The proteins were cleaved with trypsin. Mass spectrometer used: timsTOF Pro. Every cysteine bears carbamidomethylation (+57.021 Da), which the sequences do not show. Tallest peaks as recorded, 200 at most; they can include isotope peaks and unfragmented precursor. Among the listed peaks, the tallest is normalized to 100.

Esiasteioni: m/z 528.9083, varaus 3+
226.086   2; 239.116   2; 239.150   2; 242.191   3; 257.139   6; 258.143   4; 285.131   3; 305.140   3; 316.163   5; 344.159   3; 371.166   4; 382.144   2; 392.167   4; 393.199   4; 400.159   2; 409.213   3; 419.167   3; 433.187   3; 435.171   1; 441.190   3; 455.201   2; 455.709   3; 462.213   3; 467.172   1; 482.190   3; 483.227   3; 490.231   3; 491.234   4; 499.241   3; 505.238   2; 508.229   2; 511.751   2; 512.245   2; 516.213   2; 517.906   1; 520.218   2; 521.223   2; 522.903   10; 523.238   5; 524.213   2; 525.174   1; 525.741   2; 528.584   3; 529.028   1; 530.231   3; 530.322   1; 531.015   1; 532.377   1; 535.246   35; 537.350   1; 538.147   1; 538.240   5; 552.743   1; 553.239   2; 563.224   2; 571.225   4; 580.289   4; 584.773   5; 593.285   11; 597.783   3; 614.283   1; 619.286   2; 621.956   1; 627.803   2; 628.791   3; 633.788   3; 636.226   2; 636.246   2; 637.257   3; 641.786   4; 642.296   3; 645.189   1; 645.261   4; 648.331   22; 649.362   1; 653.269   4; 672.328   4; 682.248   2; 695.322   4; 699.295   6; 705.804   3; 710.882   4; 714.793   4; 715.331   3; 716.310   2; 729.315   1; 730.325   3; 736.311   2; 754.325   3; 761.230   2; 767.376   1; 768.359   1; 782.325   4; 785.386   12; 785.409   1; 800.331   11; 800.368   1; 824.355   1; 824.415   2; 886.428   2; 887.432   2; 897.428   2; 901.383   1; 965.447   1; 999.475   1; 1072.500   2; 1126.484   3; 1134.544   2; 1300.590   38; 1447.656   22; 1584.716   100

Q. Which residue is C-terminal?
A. The residue is arginine (R).

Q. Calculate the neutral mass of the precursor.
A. 1583.703 Da, from (m/z − 1.00728) × 3.

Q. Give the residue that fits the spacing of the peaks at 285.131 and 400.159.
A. Measured gap 115.028 versus residue mass 115.027: a match to asparagine (N) with deamidation.

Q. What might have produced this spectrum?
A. HFN[Deamidated]GNQTHIGTSDR
Estimated confidence: firm
Not ruled out: none close

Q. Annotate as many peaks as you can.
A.
TH internal 239.116
a2 257.139
b2 285.131
NQT internal 344.159
y7^2 393.199
b3 400.159
y13^3 483.227
y9-NH3^2 499.241
prec-H2O^3 522.903
prec-H2O^3 iso1 523.238
b9^2 525.741
y5 535.246
b5 571.225
y11-NH3^2 584.773
y11^2 593.285
y12-H2O^2 641.786
y6 648.331
b6-NH3 682.248
b13^2 705.804
y13-H2O^2 715.331
y7-H2O 767.376
y7-NH3 768.359
b7-H2O 782.325
y7 785.386
b7 800.331
y8 886.428
y8 iso1 887.432
y12 1300.590
y13 1447.656
prec 1584.716